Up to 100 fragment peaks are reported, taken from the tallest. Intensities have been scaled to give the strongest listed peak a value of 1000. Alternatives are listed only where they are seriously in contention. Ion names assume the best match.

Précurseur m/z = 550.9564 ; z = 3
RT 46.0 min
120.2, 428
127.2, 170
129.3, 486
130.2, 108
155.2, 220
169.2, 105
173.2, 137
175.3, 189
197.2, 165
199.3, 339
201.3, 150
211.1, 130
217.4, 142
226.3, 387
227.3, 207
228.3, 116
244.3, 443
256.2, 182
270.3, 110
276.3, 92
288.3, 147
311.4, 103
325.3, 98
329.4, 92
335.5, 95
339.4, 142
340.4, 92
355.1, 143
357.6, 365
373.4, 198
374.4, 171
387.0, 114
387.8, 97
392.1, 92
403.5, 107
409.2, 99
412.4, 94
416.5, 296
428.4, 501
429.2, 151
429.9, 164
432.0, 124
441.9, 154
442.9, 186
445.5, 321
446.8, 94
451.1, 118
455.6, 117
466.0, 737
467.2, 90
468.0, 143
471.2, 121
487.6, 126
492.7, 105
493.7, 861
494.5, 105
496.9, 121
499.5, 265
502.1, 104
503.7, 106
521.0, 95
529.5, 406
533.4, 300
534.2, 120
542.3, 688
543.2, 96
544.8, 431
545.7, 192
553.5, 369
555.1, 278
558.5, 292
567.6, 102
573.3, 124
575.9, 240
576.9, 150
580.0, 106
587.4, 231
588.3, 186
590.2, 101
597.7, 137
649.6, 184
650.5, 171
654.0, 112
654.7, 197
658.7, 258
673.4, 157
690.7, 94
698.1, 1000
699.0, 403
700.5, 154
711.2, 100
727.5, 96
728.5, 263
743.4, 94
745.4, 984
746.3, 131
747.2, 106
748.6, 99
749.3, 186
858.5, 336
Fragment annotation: 175.3: y1+; 745.4: y7+; 373.4: y7++; 858.5: y8+; 429.9: y8++; 493.7: y9++; 654.0: b12++; 746.3: y7+ 13C
Assignment: C(cam)SSNTDKISISLLGR
Confidence: 98%
PTMs: carbamidomethylation on C1
Chemical formula: C67H119N21O25S
Monoisotopic mass: 1649.8407 Da
Error: +4.1 ppm
Share of listed intensity explained: 14%
Backbone bonds with an ion: 5 of 14
Protein match: BPI fold-containing family A member 2 (Bpifa2, P07743)
Protein positions: 161-175
Stretches of unproven order: C1-D6, S9-L12, L13-G14

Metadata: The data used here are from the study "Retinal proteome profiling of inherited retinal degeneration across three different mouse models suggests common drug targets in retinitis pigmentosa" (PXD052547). The material is from Mus musculus. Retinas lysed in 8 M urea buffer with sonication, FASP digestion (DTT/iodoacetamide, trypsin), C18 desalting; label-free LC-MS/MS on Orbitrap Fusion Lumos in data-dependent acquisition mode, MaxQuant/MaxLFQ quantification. The sample: material: retina; genotype: RhoP23H/WT heterozygous; health: retinitis pigmentosa model (autosomal dominant). The peptides result from digestion with trypsin. Mass spectrometer: Orbitrap Fusion Lumos. Fragmentation method: HCD. Fragment tolerance: 0.5 m/z.